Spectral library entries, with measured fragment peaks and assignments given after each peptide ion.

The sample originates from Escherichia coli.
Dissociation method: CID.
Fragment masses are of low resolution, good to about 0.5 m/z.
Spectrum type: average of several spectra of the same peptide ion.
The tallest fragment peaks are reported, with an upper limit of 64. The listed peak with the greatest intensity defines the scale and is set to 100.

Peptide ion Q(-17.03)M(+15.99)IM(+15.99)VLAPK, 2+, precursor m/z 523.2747
514.9(100)
315.3(51) y(3)+
244.2(34) y(2)+
731.0(26)
483.1(25)
802.0(24)
786.3(19)
715.3(19)
785.4(16) b(7)-NH3+
602.2(16)
428.3(15) y(4)+
491.2(15) a(4)+
787.4(12)
732.1(11)
618.1(11) b(5)+
803.1(11)
503.0(9)
714.5(9)
716.3(7)
394.2(7) y(7)++
316.2(7)
674.4(6) y(6)+
226.2(6) y(2)-H2O+
506.2(6)
484.0(6)
733.2(5)
505.2(5)
788.4(5)
504.1(4)
372.1(4) b(3)+
619.1(4) b(5)+ isotope
491.8(4)
603.1(4)
245.3(4)
804.2(3)
429.3(3) y(4)+ isotope
395.0(3)
658.3(3)
675.4(2) y(6)+ isotope
427.0(2)
259.2(2) b(2)+
574.1(2)
507.4(2)
620.0(2)
771.4(2)
590.2(2)
604.2(2)
516.0(2)
409.1(2)
495.2(2)
717.3(2)
494.1(1)
227.2(1)
511.3(1)
297.3(1)
209.2(1)
373.3(1) b(3)+ isotope
260.2(1)
496.1(1)
500.9(1)
488.2(1)
356.1(1)
721.4(1)
Conf.: 98%

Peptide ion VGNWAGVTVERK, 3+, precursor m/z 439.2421
342.6(100) b(7)++
433.2(97) precursor-H2O+++
684.3(71) b(7)+
531.2(60) y(4)+
316.6(57) y(5)++
393.2(51) b(8)++
632.4(40) y(5)+
303.2(24) y(2)+
367.1(20)
424.5(18)
587.4(17)
427.1(17)
430.6(16) y(8)++
395.4(14)
432.1(14) y(3)+
685.5(13)
235.0(13)
356.0(12)
785.5(12) b(8)+
403.2(12)
391.3(12)
457.1(11) b(4)+
402.2(10)
343.4(9)
605.3(9)
396.3(9)
550.2(9)
421.2(8)
317.1(8)
532.3(8) y(4)+ isotope
400.4(8)
633.3(7) y(5)+ isotope
629.3(7)
418.6(7)
543.7(7)
644.4(7)
551.4(7)
361.4(6)
588.2(6)
422.4(6)
303.7(6)
329.3(6)
630.3(6)
289.2(6)
307.6(6)
564.6(6)
710.2(5)
529.1(5)
341.2(5)
572.3(5)
332.2(5)
404.2(5)
515.5(5)
394.4(5)
266.0(5)
293.7(5)
346.4(5)
414.4(5)
573.3(5)
534.7(5)
366.3(5) y(6)++
401.4(5)
431.4(5)
423.8(4)
Conf.: 99%